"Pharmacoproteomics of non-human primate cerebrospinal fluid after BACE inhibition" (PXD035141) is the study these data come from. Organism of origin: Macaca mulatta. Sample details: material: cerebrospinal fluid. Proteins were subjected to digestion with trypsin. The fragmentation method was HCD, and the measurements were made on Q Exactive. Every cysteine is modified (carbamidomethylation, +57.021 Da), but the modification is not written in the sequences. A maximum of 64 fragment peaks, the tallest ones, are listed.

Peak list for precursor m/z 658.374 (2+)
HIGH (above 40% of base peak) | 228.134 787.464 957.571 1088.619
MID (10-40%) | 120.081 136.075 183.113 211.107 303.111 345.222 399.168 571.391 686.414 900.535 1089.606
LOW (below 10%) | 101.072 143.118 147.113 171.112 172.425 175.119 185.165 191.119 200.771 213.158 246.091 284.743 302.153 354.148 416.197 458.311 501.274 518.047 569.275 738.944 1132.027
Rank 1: LNMGITDLLGLR (0.99)
Modifications: none | Chemical formula: C57H102N16O17S | Share of listed intensity explained: 73% | Bonds covered: 9 of 11 | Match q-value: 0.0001 | Precursor neutral mass: 1314.733 Da
Peak annotations: 143.118 -> int. GI-CO; 171.112 -> int. GI; 175.119 -> y1; 211.107 -> b2-NH3; 228.134 -> b2; 246.091 -> int. NM; 302.153 -> int. MGI; 303.111 -> int. NMG; 345.222 -> y3; 399.168 -> b4-NH3; 416.197 -> b4; 458.311 -> y4; 571.391 -> y5; 686.414 -> y6; 787.464 -> y7; 900.535 -> y8; 957.571 -> y9; 1088.619 -> y10